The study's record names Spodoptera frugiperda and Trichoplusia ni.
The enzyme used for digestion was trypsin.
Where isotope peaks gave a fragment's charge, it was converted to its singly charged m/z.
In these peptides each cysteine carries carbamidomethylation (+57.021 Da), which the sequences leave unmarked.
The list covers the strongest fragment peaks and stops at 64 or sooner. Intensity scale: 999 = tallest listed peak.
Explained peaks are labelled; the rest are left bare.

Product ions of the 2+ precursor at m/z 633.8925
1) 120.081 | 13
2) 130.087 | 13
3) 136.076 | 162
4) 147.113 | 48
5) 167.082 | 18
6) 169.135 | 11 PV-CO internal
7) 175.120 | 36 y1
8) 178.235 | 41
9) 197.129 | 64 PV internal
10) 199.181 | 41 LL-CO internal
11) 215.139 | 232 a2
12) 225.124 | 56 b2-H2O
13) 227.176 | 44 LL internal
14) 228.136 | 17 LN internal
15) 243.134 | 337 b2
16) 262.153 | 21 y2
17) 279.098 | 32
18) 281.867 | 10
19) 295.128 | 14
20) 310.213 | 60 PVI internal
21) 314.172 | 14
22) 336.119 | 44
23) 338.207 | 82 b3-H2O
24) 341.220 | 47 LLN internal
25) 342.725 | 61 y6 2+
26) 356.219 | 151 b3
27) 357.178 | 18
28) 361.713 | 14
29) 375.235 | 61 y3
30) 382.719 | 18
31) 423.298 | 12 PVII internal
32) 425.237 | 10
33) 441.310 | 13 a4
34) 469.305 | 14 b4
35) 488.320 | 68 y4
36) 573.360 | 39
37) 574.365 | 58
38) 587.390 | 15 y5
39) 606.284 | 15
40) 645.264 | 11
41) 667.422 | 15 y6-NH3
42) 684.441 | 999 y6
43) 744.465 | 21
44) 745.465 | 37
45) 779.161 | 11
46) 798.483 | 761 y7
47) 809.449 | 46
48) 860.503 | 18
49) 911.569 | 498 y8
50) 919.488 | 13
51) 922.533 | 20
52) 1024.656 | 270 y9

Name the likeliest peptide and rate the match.
ELLLNPVIISR
Match confidence: 0.99

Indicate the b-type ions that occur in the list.
b2, b3 and b4.